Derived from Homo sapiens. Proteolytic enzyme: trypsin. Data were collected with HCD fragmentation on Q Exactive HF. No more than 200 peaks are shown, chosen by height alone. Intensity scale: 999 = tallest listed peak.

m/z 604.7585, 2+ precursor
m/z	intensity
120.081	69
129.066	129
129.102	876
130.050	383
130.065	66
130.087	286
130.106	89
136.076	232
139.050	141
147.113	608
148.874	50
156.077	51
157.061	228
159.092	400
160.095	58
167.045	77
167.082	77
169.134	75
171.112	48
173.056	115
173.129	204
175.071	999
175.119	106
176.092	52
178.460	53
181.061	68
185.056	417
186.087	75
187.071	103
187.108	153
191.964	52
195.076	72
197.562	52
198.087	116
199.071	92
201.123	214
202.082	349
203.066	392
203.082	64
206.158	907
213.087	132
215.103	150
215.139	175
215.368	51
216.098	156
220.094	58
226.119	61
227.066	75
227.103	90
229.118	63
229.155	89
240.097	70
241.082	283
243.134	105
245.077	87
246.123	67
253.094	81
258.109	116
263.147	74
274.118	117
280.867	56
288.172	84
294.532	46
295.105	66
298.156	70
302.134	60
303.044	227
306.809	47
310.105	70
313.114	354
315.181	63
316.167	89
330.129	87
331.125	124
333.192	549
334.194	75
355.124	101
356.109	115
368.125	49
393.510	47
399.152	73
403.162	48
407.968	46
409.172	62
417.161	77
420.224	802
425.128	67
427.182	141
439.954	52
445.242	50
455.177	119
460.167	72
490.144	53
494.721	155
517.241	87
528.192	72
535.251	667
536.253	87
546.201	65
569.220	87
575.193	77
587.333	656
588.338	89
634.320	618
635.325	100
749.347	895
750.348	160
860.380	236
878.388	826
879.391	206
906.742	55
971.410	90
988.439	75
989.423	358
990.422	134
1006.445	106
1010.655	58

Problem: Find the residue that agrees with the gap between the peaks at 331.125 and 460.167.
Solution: Spacing 129.042 -> glutamate (E), residue mass 129.043.

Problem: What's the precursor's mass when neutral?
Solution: 1207.502 Da = 2 × (m/z − 1.00728).

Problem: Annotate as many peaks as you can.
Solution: 129.102 y1-H2O, 130.087 y1-NH3, 147.113 y1, 159.092 immonium W, 160.095 immonium W M+1, 175.071 a2, 185.056 b2-H2O, 187.108 int(DV-CO), 198.087 int(SQ-H2O), 203.066 b2, 215.103 int(DV), 216.098 int(SQ), 227.066 int(ED-H2O), 240.097 int(QE-H2O), 245.077 int(ED), 246.123 int(SW-CO), 258.109 int(QE), 274.118 int(SW), 302.134 int(VDS), 313.114 b3-H2O, 315.181 y2-H2O, 316.167 y2-NH3, 330.129 int(DVD), 331.125 b3, 333.192 y2, 334.194 y2 M+1, 417.161 int(DVDS), 420.224 y3, 460.167 b4, 494.721 y8-H2O^2+, 517.241 y4-H2O, 535.251 y4, 536.253 y4 M+1, 575.193 b5, 634.320 y5, 635.325 y5 M+1, 749.347 y6, 750.348 y6 M+1, 860.380 y7-H2O, 878.388 y7, 879.391 y7 M+1, 988.439 y8-H2O, 989.423 y8-NH3, 990.422 y8-NH3 M+1, 1006.445 y8

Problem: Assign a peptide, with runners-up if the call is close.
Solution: DSQEDVDSWK (confident)

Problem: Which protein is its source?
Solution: Dynamin-2 (DNM2, P50570), residues 608 to 617 (other genes whose proteins hold it: 1).

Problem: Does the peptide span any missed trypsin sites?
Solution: No missed cleavages.

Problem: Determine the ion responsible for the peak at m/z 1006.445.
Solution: The m/z 1006.445 peak is y8, meaning the last 8 residues (QEDVDSWK), charge 1+.

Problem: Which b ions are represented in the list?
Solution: b2, b3, b4 and b5.